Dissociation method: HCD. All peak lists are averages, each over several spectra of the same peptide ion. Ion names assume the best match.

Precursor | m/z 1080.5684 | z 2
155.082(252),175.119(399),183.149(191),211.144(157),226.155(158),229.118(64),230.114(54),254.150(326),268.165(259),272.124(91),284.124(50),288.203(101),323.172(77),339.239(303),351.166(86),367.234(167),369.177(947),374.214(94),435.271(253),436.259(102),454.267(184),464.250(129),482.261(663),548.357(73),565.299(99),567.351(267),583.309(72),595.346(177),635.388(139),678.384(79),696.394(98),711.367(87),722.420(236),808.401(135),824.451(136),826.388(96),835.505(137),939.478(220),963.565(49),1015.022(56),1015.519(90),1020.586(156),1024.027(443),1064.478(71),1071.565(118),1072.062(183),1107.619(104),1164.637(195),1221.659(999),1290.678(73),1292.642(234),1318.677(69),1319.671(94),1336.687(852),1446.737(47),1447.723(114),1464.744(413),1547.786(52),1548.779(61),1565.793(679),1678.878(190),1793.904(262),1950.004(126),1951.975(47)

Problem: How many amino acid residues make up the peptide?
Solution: 21 residues long.

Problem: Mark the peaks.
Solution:
y(1) +R 175.12
y(2) +I 288.20
y(3) +F 435.27
y(4) +I 548.36
y(5) +S 635.39
y(6) +S 722.42
y(7) +L 835.51
y(8) +Q 963.57
y(9) +G 1020.59
y(10) +S 1107.62
y(11) +G 1164.64
y(12) +G 1221.66
y(13) +N[+0.9840] 1336.69
y(14) +Q 1464.74
y(15) +T 1565.79
y(16) +I 1678.88
y(17) +D 1793.90
y(19) +GV 1950.00
y(20)^2 +P 1024.03
b(2) +LP 211.14
b(3) +G 268.17
b(4) +V 367.23
b(5) +D 482.26
b(6) +I 595.35
b(7) +T 696.39
b(8) +Q 824.45
b(9) +N[+0.9840] 939.48
y(13)-H2O 1318.68
y(13)-NH3 1319.67
y(14)-H2O 1446.74
y(14)-NH3 1447.72
y(15)-H2O 1547.79
y(15)-NH3 1548.78
y(20)-H2O^2 1015.02
y(20)-NH3^2 1015.52
b(5)-H2O 464.25
b(7)-H2O 678.38
a(2) 183.15
a(4) 339.24
a(5) 454.27
a(6) 567.35
precursor-H2O^2 1071.57
precursor-NH3^2 1072.06
int(PG) 155.08
int(DI) 229.12
int(TQ) 230.11
int(PGV) 254.15
int(GVD) 272.12
int(PGVD) 369.18
int(PGVDIT) 583.31

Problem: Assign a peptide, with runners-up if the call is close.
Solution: LPGVDITQN[+0.9840]GGSGQLSSIFIR [99%]

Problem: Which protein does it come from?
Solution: Vitamin B12 transporter BtuB (btuB, P06129), residues 69 to 89.

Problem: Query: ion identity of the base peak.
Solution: That peak, m/z 1221.659, is y(12): the last 12 residues (GGSGQLSSIFIR), charge 1+.

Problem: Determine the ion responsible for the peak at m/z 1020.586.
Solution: That's y(9) at m/z 1020.586, in other words the last 9 residues (GQLSSIFIR), charge 1+.

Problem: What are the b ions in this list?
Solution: b2, b3, b4, b5, b6, b7, b8 and b9.